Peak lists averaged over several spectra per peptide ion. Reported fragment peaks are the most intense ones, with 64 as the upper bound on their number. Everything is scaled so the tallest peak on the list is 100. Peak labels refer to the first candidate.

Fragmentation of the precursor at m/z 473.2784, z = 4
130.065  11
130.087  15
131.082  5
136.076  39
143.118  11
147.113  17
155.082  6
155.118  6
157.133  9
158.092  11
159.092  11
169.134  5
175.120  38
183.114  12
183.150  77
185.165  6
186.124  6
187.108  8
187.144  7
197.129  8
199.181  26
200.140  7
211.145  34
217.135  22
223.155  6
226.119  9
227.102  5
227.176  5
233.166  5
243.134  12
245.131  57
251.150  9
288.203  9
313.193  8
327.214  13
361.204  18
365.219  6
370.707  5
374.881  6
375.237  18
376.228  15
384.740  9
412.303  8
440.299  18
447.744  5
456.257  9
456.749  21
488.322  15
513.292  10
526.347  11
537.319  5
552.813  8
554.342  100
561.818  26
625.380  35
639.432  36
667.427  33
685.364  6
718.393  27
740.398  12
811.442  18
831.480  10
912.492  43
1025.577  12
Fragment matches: {"y1 +R": 175.120, "y2 +L": 288.203, "y3 +S": 375.237, "y4 +I": 488.322, "y5 +H": 625.380, "y5++": 313.193, "y6++ +D": 370.707, "y7 +A": 811.442, "y8 +T": 912.492, "y8++": 456.749, "y9 +L": 1025.577, "y9++": 513.292, "y10++ +P": 561.818, "y10+++": 374.881, "b3 +RLG": 327.214, "b4 +L": 440.299, "b5 +N": 554.342, "b6 +I": 667.427, "b7++ +T": 384.740, "y1-NH3": 158.092, "y8-H2O++": 447.744, "y10-H2O++": 552.813, "b5-NH3": 537.319, "b7-NH3++": 376.228, "a4": 412.303, "a5": 526.347, "a6": 639.432, "int PL-CO": 183.150, "int PL": 211.145, "int HI-CO": 223.155, "int HI": 251.150}
Interpretation: RLGLNITPLTADHISLR [very strong]
Modifications: none | Monoisotopic mass: 1889.0847 Da | Bonds covered: 14 of 16 | Protein match: Protein YecM (yecM, P52007) | Residues: 30-46 | Order not shown by the fragments: R1-G3

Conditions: organism=Escherichia coli. Fragmented using HCD.